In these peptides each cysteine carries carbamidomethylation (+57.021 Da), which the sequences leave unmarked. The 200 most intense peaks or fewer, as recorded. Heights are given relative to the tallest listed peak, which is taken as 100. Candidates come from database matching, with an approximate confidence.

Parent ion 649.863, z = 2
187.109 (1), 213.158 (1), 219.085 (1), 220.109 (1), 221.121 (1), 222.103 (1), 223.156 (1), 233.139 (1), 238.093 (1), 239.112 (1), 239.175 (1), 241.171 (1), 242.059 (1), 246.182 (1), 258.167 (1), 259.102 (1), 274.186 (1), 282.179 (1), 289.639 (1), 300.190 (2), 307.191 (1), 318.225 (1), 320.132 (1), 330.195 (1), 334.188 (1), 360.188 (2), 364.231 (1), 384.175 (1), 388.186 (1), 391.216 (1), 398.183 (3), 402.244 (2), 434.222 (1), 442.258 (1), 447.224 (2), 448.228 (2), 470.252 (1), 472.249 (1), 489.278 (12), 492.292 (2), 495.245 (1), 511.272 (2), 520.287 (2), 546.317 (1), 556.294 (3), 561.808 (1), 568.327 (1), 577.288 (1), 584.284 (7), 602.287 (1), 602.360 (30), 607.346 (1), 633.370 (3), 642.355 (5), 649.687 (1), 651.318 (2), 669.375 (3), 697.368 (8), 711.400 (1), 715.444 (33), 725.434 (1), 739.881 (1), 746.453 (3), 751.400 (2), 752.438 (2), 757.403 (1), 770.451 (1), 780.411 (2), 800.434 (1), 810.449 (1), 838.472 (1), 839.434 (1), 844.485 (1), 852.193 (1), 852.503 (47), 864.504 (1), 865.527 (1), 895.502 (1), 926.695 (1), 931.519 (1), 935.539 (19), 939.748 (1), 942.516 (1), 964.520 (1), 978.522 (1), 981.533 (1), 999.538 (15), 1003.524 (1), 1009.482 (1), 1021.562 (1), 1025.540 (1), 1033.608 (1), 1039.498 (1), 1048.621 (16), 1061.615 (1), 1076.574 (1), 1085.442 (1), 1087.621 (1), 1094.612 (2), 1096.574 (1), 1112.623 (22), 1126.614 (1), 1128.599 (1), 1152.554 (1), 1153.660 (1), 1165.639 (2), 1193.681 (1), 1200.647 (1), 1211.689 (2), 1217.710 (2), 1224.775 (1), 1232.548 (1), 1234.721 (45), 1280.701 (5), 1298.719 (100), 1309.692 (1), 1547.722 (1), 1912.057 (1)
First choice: SVIM(ox)HLLSQVR
Certainty: 0.99
Modified residues: oxidation on M4 | Elemental formula: C56H99N17O16S | Calculated mass: 1297.7176 Da | Matched intensity: 73% | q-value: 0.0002 | Protein match: Oxysterol-binding protein-related protein 9 (Osbpl9, A2A8Z1) | Species: Mus musculus | Neutral mass: 1297.711 Da | Order taken from the database: V10-R11
What each peak is: [(1298.72, "precursor"), (852.50, "y7"), (715.44, "y6"), (602.36, "y5"), (1112.62, "y9"), (935.54, "y8-CH4SO"), (1048.62, "y9-CH4SO"), (999.54, "y8"), (489.28, "y4"), (697.37, "b6"), (584.28, "b5"), (633.37, "b6-CH4SO"), (746.45, "b7-CH4SO"), (669.38, "a6"), (398.18, "internal IM(ox)H"), (447.22, "b4"), (300.19, "b3"), (520.29, "b5-CH4SO"), (1211.69, "y10"), (511.27, "internal IM(ox)HL"), (1094.61, "y9-H2O"), (402.24, "y3"), (810.45, "b7"), (1025.54, "b9"), (213.16, "internal VI"), (274.19, "y2"), (472.25, "y4-NH3"), (282.18, "b3-H2O"), (364.23, "internal HLL"), (981.53, "y8-H2O"), (1193.68, "y10-H2O"), (187.11, "b2")]

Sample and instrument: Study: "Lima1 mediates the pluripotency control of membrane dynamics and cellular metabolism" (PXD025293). Sampled organism(s): Mus musculus. The sample: treatment: proximity-dependent biotinylation of Lima1 interactors; extract: anti-biotin antibody enrichment of biotinylated peptides. Digestion protease: trypsin. Acquired on timsTOF Pro. Fragments with a clear isotope pattern were recalculated as singly charged ions.